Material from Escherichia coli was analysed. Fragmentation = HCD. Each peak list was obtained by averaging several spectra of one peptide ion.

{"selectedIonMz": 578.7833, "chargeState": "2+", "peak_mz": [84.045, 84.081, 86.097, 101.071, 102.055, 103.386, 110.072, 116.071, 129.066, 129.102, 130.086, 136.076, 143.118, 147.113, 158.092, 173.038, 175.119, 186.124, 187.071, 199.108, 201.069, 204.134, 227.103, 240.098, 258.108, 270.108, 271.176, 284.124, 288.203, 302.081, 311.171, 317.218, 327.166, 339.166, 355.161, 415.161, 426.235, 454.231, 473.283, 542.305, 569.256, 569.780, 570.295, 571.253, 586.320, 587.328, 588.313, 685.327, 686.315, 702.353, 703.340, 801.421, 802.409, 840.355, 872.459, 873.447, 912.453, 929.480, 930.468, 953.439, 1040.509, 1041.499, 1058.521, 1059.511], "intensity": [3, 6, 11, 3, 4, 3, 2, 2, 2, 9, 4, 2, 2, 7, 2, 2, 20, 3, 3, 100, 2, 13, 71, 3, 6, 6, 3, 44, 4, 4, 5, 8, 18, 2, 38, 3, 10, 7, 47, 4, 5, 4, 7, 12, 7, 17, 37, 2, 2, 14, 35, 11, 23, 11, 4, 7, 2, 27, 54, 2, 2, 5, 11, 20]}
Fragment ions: y1 at 175.12 | y2 at 288.20 | y4 at 473.28 | y5 at 588.31 | y6 at 703.34 | y7 at 802.41 | y8 at 873.45 | y9 at 930.47 | y10 at 1059.51 | b2 at 227.10 | b3 at 284.12 | b4 at 355.16 | b5 at 454.23 | b6 at 569.26 | y1-NH3 at 158.09 | y2-NH3 at 271.18 | y6-H2O at 685.33 | y6-NH3 at 686.32 | y9-H2O at 912.45 | y10-H2O at 1041.50 | a2 at 199.11 | a4 at 327.17 | a5 at 426.24 | precursor-H2O^2 at 569.78 | int(GA) at 129.07 | int(EG) at 187.07 | int(EGA-H2O) at 240.10 | int(EGA) at 258.11 | E-H2O immonium at 84.05 | L/I immonium at 86.10 | Q immonium at 101.07 | E immonium at 102.06
Proposed peptide: PEGAVDN[+0.9840]GQLR 0.99
PTMs: deamidation on N7; Elemental formula: C47H77N15O19; Calculated monoisotopic mass: 1155.5520 Da; Matched intensity: 74%; From protein: Ketol-acid reductoisomerase (NADP(+)) (ilvC, P05793); Protein positions: 449-459; Organism: Escherichia coli; Order not shown by the fragments: G8-Q9